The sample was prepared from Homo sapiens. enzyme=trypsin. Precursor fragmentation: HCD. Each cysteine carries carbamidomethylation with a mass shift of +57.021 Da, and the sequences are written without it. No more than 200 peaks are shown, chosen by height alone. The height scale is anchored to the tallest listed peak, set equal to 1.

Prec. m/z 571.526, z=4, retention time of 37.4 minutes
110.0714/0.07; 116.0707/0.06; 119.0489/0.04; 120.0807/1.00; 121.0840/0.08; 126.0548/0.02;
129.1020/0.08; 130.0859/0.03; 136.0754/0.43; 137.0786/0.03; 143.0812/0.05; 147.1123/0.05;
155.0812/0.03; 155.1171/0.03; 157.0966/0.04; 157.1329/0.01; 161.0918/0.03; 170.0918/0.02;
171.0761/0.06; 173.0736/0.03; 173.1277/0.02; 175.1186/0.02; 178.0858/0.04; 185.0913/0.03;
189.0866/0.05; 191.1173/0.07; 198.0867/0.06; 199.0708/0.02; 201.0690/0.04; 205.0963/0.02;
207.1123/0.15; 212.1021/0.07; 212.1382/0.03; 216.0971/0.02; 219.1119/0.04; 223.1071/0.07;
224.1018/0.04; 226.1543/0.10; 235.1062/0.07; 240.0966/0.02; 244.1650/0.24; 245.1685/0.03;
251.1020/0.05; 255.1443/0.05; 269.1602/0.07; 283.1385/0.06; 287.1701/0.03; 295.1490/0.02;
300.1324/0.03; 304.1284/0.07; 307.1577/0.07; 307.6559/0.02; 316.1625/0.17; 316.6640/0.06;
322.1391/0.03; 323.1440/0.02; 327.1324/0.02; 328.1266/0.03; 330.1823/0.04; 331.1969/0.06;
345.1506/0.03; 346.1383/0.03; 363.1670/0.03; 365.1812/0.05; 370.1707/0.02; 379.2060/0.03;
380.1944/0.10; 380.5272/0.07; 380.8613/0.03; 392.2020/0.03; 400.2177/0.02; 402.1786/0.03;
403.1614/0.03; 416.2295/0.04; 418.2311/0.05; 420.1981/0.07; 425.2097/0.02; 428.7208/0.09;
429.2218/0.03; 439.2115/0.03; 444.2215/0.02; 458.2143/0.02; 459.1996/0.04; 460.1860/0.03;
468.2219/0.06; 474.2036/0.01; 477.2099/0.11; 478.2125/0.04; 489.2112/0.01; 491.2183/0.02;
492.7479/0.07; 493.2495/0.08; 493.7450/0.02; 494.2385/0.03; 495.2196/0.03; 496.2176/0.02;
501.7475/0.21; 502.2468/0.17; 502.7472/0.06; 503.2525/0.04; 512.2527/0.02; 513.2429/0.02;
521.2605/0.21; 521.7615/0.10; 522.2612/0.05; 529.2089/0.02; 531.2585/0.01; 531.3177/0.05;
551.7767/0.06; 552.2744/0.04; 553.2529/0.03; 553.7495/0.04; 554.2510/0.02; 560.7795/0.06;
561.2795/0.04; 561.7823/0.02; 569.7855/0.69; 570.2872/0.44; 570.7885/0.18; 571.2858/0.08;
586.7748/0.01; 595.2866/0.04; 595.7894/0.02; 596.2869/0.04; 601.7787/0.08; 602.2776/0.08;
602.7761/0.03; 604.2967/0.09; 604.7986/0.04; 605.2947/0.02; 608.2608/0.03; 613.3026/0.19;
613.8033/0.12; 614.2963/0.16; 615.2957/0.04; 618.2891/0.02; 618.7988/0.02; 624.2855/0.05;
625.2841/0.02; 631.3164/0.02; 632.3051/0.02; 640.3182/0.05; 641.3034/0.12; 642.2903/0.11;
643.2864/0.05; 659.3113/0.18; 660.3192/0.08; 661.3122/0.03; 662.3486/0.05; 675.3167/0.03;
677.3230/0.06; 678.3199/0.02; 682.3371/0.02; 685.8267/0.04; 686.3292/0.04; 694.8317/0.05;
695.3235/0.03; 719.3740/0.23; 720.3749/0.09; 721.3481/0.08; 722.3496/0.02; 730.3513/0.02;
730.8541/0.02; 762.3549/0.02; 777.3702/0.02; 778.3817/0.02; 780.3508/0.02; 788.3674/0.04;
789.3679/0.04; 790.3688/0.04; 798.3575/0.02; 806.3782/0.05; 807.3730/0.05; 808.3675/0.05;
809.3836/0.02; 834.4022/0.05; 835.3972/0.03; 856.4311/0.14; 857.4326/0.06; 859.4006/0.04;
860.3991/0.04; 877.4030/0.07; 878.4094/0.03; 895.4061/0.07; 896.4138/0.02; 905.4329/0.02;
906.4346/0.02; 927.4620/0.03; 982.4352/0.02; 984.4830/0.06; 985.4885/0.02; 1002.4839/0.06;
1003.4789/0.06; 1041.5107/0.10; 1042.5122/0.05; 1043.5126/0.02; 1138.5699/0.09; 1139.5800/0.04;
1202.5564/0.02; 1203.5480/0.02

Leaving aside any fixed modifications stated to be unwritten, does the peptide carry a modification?
No.

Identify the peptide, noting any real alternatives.
QSFGGSLFAYSPGGAHGMLSSPK
Certainty: very high

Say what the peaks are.
120.0807 → imm. F
569.7855 → y12(2+)
570.2872 → y12(2+)+i
136.0754 → imm. Y
244.1650 → y2
719.3740 → y7
521.2605 → y11(2+)
613.3026 → y13(2+)
570.7885 → y12(2+)+2i
659.3113 → b7-H2O
207.1123 → internal SF-CO
856.4311 → y8
613.8033 → y13(2+)+i
477.2099 → b5
521.7615 → y11(2+)+i
380.1944 → y12(3+)
226.1543 → y2-H2O
1041.5107 → y11
428.7208 → y8(2+)
604.2967 → y13-H2O(2+)
720.3749 → y7+i
1138.5699 → y12
129.1020 → y1-H2O
121.0840 → imm. F+i
493.2495 → y10(2+)+i
660.3192 → b7-H2O+i
571.2858 → y12(2+)+3i
721.3481 → y15-H2O(2+)
212.1021 → internal PGG
492.7479 → y10(2+)
191.1173 → internal FA-CO
223.1071 → internal YS-CO
235.1062 → internal SF
420.1981 → internal PGGAH
380.5272 → y12(3+)+i
110.0714 → imm. H
304.1284 → internal AYS-H2O
283.1385 → internal PGGA
331.1969 → y3
984.4830 → y10
560.7795 → y12-H2O(2+)
857.4326 → y8+i
677.3230 → b7
198.0867 → b2-H2O
694.8317 → y14(2+)
251.1020 → internal YS
522.2612 → y11(2+)+2i
147.1123 → y1
531.3177 → y5
1042.5122 → y11+i
806.3782 → b8-H2O
662.3486 → y6
418.2311 → y4
1139.5800 → y12+i
219.1119 → internal FA
459.1996 → b5-H2O
561.2795 → y12-H2O(2+)+i
157.0966 → y3-H2O(2+)
686.3292 → y14-NH3(2+)
604.7986 → y13-H2O(2+)+i
685.8267 → y14-H2O(2+)
478.2125 → b5+i
439.2115 → internal HGML
155.0812 → internal PG
429.2218 → y8(2+)+i
363.1670 → b3
245.1685 → y2+i
402.1786 → b4-H2O
346.1383 → b3-NH3
403.1614 → b4-NH3
927.4620 → y9
130.0859 → y1-NH3
322.1391 → internal AYS
345.1506 → b3-H2O
137.0786 → imm. Y+i
460.1860 → b5-NH3
380.8613 → y12(3+)+2i
185.0913 → internal SP
985.4885 → y10+i
205.0963 → internal FG
730.3513 → y15(2+)
561.7823 → y12-H2O(2+)+2i
605.2947 → y13-H2O(2+)+2i
216.0971 → b2
323.1440 → internal GGAH
199.0708 → b2-NH3
730.8541 → y15(2+)+i
678.3199 → b7+i
1043.5126 → y11+2i
512.2527 → y11-H2O(2+)
400.2177 → y4-H2O

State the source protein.
AT-rich interactive domain-containing protein 3A (ARID3A, Q99856), residues 352 to 374.